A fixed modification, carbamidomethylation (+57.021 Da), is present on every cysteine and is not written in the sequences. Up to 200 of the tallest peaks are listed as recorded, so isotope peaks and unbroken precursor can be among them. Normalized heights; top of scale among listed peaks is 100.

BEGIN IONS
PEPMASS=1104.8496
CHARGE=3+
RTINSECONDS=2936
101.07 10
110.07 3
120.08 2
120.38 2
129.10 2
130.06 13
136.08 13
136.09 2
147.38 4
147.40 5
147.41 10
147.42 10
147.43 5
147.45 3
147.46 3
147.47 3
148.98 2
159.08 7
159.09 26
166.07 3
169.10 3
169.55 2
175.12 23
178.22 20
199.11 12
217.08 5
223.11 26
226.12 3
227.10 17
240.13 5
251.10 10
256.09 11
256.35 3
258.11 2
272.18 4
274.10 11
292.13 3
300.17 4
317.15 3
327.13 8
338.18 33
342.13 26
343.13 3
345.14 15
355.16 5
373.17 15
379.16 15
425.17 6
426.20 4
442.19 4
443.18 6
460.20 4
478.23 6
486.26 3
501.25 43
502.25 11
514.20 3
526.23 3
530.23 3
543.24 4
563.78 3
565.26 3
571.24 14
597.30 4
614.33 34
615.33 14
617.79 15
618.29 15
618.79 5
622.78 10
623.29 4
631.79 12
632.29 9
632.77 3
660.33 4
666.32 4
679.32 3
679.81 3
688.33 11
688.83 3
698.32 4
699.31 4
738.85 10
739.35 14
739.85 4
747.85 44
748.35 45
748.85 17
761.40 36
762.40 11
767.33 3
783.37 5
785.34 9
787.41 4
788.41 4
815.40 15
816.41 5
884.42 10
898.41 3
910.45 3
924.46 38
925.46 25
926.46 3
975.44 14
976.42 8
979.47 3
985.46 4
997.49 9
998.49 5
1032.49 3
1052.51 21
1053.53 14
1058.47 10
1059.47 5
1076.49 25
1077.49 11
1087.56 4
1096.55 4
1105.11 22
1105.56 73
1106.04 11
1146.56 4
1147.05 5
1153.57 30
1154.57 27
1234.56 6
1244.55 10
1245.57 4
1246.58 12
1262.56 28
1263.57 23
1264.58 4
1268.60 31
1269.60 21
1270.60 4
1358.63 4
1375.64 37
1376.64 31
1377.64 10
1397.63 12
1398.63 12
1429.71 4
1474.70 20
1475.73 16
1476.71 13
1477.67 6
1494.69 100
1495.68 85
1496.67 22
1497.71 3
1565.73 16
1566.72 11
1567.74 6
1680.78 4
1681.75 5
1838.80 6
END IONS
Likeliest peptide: SYQVSLHCTWLVGTDAPEDTQYFLYYR (very strong)
Mods: only the fixed ones
Chemical formula: C152H214N36O46S
Error: +1.1 ppm
Share of listed intensity explained: 78%
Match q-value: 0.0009
Neutral mass: 3311.527 Da
Order not fixed by the main ion series: S1-Y2, L6-H7, G13-T14
Ions assigned: {"101.07": "Imm-Q", "110.07": "Imm-H", "120.08": "Imm-F", "136.08": "Imm-Y", "159.08": "internal GT", "159.09": "Imm-W", "169.10": "internal AP", "175.12": "y1", "199.11": "internal PE-28", "217.08": "internal TD", "223.11": "a2", "227.10": "internal PE", "251.10": "b2", "256.09": "internal GTD-18", "272.18": "internal WL-28", "274.10": "internal GTD", "292.13": "internal YQ", "300.17": "internal WL", "327.13": "internal YY", "338.18": "y2", "342.13": "internal PED", "343.13": "internal PED iso1", "345.14": "internal DTQ", "373.17": "internal VGTD", "379.16": "b3", "443.18": "internal PEDT", "478.23": "b4", "501.25": "y3", "502.25": "y3 iso1", "530.23": "b9-17^2+", "565.26": "b5", "571.24": "internal PEDTQ", "597.30": "y4-17", "614.33": "y4", "615.33": "y4 iso1", "622.78": "b10-18^2+", "623.29": "b10-18^2+ iso1", "631.79": "b10^2+", "632.29": "b10^2+ iso1", "660.33": "b6-18", "679.32": "b11-18^2+", "679.81": "b11-17^2+", "688.33": "b11^2+", "688.83": "b11^2+ iso1", "738.85": "y11-18^2+", "739.35": "y11-17^2+", "739.85": "y11-17^2+ iso1", "747.85": "y11^2+", "748.35": "y11^2+ iso1", "748.85": "y11^2+ iso2", "761.40": "y5", "762.40": "y5 iso1", "783.37": "y12^2+", "787.41": "a7", "788.41": "a7 iso1", "815.40": "b7", "816.41": "b7 iso1", "924.46": "y6", "925.46": "y6 iso1", "926.46": "y6 iso2", "975.44": "b8", "1052.51": "y7", "1053.53": "y7 iso1", "1058.47": "b9-18", "1059.47": "b9-18 iso1", "1076.49": "b9", "1077.49": "b9 iso1", "1153.57": "y8", "1154.57": "y8 iso1", "1234.56": "a10", "1244.55": "b10-18", "1262.56": "b10", "1263.57": "b10 iso1", "1264.58": "b10 iso2", "1268.60": "y9", "1269.60": "y9 iso1", "1270.60": "y9 iso2", "1358.63": "b11-17", "1375.64": "b11", "1376.64": "b11 iso1", "1377.64": "b11 iso2", "1397.63": "y10", "1398.63": "y10 iso1", "1474.70": "b12", "1476.71": "y11-18", "1477.67": "y11-17", "1494.69": "y11", "1495.68": "y11 iso1", "1496.67": "y11 iso2", "1565.73": "y12", "1566.72": "y12 iso1", "1567.74": "y12 iso2", "1680.78": "y13", "1681.75": "y13 iso1", "1838.80": "y15"}

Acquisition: Experimental condition: run type: standard; material: synthetic tryptic peptide pool. Acquisition: HCD on Orbitrap Fusion ETD. The peptides are synthetic standards.